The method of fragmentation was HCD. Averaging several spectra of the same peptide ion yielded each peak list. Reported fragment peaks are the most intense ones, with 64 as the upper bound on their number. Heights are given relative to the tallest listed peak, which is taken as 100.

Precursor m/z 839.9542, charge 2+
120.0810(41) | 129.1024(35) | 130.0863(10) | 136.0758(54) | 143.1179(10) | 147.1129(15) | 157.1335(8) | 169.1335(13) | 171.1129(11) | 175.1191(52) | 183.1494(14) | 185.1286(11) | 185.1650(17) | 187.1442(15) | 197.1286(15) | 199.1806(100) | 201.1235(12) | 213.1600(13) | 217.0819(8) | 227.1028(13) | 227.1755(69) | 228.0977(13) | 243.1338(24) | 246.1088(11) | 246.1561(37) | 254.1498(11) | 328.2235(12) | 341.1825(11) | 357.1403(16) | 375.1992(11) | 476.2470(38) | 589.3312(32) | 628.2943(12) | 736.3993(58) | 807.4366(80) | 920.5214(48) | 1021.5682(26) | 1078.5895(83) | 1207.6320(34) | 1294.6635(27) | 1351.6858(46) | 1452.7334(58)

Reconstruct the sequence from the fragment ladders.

The precursor at m/z 839.9542, charge 2+, has a neutral mass of 1677.894 Da.

In the y series, reading runs from the C-terminus and begins at water plus a proton (19.018):
y1 175.1191: +156.1013 = R
y2 246.1561: +71.0370 = A
y3 375.1992: +129.0431 = E
y4 476.2470: +101.0478 = T
y5 589.3312: +113.0842 = L/I
y6 736.3993: +147.0681 = F
y7 807.4366: +71.0373 = A
y8 920.5214: +113.0848 = L/I
y9 1021.5682: +101.0468 = T
y10 1078.5895: +57.0213 = G
y11 1207.6320: +129.0425 = E
y12 1294.6635: +87.0315 = S
y13 1351.6858: +57.0223 = G
y14 1452.7334: +101.0476 = T
Remainder from the last y ion to MH+: 226.17 = a mass that would fit L/I + L/I

The b series is read from the N-terminus and starts from a proton (1.007):
b2 227.1755: +226.1682 = a mass that would fit L/I + L/I
b3 328.2235: +101.0480 = T

These steps get as far as (226.1682 Da)TGSEGTLAFLTEAR, leaving the gaps open. I and L are not distinguished.

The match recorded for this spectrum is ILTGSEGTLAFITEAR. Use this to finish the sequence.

- IL: calculated 226.168, observed 226.1682
Whole peptide: calculated 1677.894 Da, measured 1677.894.

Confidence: very high, 99%
Assignments:
  120.0810 imm(F)
  157.1335 LA-CO internal
  175.1191 y1
  185.1286 LA internal
  199.1806 a2
  217.0819 SE internal
  227.1755 b2
  228.0977 TGS-H2O internal
  246.1088 TGS internal
  246.1561 y2
  328.2235 b3
  375.1992 y3
  476.2470 y4
  589.3312 y5
  736.3993 y6
  807.4366 y7
  920.5214 y8
  1021.5682 y9
  1078.5895 y10
  1207.6320 y11
  1294.6635 y12
  1351.6858 y13
  1452.7334 y14